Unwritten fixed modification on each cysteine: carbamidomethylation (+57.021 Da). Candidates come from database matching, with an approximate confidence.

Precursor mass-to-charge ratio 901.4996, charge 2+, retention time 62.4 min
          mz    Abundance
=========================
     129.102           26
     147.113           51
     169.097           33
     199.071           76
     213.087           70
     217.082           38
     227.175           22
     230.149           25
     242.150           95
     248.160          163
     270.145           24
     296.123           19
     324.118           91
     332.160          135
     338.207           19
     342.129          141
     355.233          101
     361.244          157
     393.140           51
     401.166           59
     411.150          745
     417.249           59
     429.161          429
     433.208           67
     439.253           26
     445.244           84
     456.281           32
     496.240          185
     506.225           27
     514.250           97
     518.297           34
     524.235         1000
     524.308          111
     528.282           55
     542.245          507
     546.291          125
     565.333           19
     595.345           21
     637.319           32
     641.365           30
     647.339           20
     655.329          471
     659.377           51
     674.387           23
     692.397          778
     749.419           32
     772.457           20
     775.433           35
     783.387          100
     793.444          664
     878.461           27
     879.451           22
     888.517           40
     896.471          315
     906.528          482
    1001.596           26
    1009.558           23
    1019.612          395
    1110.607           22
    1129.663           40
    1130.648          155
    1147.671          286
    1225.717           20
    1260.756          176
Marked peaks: {"y1 +K": 147.113, "y2 +T": 248.160, "y3 +I": 361.244, "y4 +Y": 524.308, "y5 +A": 595.345, "y6 +P": 692.397, "y7 +T": 793.444, "y8 +L": 906.528, "y9 +L": 1019.612, "y10 +Q": 1147.671, "y11 +L": 1260.756, "b2 +(-17.03)-QT": 213.087, "b3 +E": 342.129, "b4 +S": 429.161, "b5 +L": 542.245, "b6 +L": 655.329, "b7 +Q": 783.387, "b8 +L": 896.471, "b9 +L": 1009.558, "b10 +T": 1110.607, "y1-H2O": 129.102, "y2-H2O": 230.149, "y6-H2O": 674.387, "y7-H2O": 775.433, "y8-H2O": 888.517, "y9-H2O": 1001.596, "y10-H2O": 1129.663, "y10-NH3": 1130.648, "y10-H2O 2+": 565.333, "b3-H2O": 324.118, "b4-H2O": 411.150, "b5-H2O": 524.235, "b6-H2O": 637.319, "b8-H2O": 878.461, "b8-NH3": 879.451, "a4": 401.166, "a5": 514.250, "internal-PA": 169.097, "internal-ES-H2O": 199.071, "internal-ES": 217.082, "internal-LL": 227.175, "internal-LQ": 242.150, "internal-TPA": 270.145, "internal-PAY": 332.160, "internal-LLQ": 355.233, "internal-TPAY": 433.208, "internal-PAYI": 445.244, "internal-QLLT": 456.281, "internal-PAYIT": 546.291}
Proposed peptide: (-17.03)-QTESLLQLLTPAYITK (prob. 99%)
Matched intensity: 93% | Backbone bonds with an ion: 14 of 15 | Stretches of unproven order: Q1-T2

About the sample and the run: Source organism: Homo sapiens. Fragmented using HCD.